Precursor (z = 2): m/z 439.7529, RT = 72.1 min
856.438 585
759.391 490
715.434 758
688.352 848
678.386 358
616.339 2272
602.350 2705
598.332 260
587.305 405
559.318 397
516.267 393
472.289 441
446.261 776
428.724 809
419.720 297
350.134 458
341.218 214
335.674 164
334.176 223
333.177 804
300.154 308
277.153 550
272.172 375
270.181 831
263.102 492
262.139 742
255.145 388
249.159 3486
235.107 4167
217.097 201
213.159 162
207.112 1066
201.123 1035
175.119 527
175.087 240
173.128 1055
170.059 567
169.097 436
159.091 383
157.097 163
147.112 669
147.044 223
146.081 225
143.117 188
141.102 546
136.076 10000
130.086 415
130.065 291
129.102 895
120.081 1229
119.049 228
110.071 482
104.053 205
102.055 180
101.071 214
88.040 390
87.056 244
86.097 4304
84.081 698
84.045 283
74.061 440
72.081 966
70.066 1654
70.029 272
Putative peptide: YLGVLADK [99%]
PTMs: none | Monoisotopic mass: 877.4909 Da | Precursor mass error: +0.4 ppm | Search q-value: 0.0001 | Precursor neutral mass: 877.491 Da | Order not shown by the fragments: none
Peak identities: {"imm(V)": 72.081, "imm(K-NH3)": 84.081, "imm(L/I)": 86.097, "imm(D)": 88.040, "y1-H2O": 129.102, "y1-NH3": 130.086, "imm(Y)": 136.076, "y1": 147.112, "GV internal": 157.097, "VL internal": 213.159, "a2": 249.159, "y2": 262.139, "LGV internal": 270.181, "b2": 277.153, "LAD internal": 300.154, "y3": 333.177, "b3": 334.176, "GVLA internal": 341.218, "y4": 446.261, "y6": 602.350, "y7": 715.434}
Likely interfering peptide: YADIPATAGHFR (3+, m/z 440.22): y1 175.119, b2 235.107, b3 350.134, y4 516.267, y5 587.305, y6 688.352, y7 759.391, y8 856.438

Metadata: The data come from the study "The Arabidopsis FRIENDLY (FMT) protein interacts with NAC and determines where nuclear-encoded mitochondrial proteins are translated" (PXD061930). Organism(s): Arabidopsis thaliana. The study asks which proteins are near the Arabidopsis FRIENDLY (FMT) protein during translation, using TurboID proximity labelling. Seedlings expressing Turbo-FMT or the Turbo-YFP control were labelled with biotin, with or without prior cycloheximide to block translation. Biotinylated proteins were purified and identified by LC-MS/MS. Recorded for this sample: material: seedlings; time: 8 days growth, 6 h biotin labelling; medium: liquid medium; extract: streptavidin-purified biotinylated proteins, on-bead trypsin digest. The proteins had been digested by trypsin. Instrument of acquisition: Q Exactive Plus.